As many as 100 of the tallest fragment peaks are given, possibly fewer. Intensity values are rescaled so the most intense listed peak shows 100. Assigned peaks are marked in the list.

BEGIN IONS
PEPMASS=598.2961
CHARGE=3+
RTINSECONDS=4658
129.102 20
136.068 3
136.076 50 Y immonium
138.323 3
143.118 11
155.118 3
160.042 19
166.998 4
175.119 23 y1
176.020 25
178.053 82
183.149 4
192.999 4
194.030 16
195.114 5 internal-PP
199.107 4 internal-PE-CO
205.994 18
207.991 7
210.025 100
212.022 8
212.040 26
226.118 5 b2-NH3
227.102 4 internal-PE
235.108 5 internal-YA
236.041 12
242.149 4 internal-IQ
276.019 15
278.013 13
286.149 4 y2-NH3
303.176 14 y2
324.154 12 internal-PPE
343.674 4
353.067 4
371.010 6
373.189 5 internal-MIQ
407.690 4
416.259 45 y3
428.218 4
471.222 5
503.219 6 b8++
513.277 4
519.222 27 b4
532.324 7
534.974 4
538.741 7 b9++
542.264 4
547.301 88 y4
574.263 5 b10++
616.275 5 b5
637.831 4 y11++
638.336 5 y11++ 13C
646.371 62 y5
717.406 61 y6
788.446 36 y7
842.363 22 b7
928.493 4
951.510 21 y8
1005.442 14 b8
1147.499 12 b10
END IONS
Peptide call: NKEM[Oxidation]PPEYAAVMIQR - 98%
Molecular formula: C77H125N21O24S2
Intensity explained: 56%
Cleavages seen: 10 of 14

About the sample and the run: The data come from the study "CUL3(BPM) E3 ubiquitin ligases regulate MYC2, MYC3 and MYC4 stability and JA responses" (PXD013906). The biological source of the sample is Arabidopsis thaliana. The sample: material: seedlings; genotype: 35S:GFP-BPM6 overexpression; extract: co-immunoprecipitation. Enzyme used for proteolysis: trypsin. The instrument was Q Exactive.